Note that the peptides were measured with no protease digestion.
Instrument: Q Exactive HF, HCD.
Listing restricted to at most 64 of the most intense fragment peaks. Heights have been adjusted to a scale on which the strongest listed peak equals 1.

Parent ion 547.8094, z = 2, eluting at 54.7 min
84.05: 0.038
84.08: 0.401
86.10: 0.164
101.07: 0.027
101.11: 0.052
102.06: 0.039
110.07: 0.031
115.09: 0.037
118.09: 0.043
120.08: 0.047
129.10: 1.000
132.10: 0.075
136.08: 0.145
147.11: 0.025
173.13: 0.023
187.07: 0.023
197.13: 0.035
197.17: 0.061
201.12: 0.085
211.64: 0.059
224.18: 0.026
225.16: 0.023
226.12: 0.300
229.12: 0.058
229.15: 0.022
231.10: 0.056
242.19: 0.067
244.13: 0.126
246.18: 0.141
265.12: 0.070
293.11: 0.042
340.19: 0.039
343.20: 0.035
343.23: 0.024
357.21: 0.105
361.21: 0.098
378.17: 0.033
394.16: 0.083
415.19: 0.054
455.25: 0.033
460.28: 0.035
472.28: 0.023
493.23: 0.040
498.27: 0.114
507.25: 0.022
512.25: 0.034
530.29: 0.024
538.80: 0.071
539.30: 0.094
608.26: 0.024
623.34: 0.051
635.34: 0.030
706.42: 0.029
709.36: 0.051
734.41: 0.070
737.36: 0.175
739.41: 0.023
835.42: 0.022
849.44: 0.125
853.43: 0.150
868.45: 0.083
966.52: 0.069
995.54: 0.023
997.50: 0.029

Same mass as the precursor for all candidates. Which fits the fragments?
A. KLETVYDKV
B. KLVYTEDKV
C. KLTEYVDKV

Option C. b and y ions matched: 10 for A, 8 for B and 13 for C.

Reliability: 0.99
Annotation: 84.05 [imm. E-H2O]; 84.08 [imm. K-NH3]; 86.10 [imm. L/I]; 101.11 [a1]; 102.06 [imm. E]; 118.09 [y1]; 136.08 [imm. Y]; 224.18 [b2-H2O]; 225.16 [b2-NH3]; 229.15 [y2-NH3]; 242.19 [b2]; 246.18 [y2]; 343.20 [y3-H2O]; 343.23 [b3]; 361.21 [y3]; 378.17 [internal-YVD]; 394.16 [internal-TEY]; 455.25 [b4-NH3]; 460.28 [y4]; 472.28 [b4]; 493.23 [internal-TEYV]; 507.25 [internal-LTEY]; 538.80 [precursor-H2O²⁺]; 539.30 [precursor-NH3²⁺]; 623.34 [y5]; 635.34 [b5]; 706.42 [a6]; 734.41 [b6]; 835.42 [y7-H2O]; 849.44 [b7]; 853.43 [y7]; 966.52 [y8]